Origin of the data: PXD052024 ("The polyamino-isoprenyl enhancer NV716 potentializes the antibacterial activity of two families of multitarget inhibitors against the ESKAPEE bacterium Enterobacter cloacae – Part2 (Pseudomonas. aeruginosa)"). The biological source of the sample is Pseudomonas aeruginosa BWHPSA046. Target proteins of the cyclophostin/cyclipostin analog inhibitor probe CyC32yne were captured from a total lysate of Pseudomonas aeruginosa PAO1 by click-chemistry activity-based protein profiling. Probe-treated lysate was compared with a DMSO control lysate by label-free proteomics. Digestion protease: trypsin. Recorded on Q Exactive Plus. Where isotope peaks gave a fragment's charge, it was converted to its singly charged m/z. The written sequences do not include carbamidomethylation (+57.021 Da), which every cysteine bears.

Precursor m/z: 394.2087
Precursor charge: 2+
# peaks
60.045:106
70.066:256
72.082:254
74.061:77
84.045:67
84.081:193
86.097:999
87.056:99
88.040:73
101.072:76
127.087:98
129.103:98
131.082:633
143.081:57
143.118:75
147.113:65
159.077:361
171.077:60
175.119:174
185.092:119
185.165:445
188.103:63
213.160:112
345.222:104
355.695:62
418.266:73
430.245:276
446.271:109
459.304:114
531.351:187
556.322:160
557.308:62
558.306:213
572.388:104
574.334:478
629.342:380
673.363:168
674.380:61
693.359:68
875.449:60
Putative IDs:
#1 SAAGAPWK [0.98]
PTMs: none | Theoretical neutral mass: 786.4024 Da | Mass error: +0.5 ppm | Cleavages seen: 4 of 7 | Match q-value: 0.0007 | Precursor neutral mass: 786.403 Da | Stretches of unproven order: S1-A2, G4-A5, P6-W7
Fragment matches:
y1+ 147.113
y3+ 430.245
y5+ 558.306
y6+ 629.342
b2+ 159.077
y1-H2O+ 129.103
a1+ 60.045
a2+ 131.082
immonium P 70.066
immonium K-NH3 84.081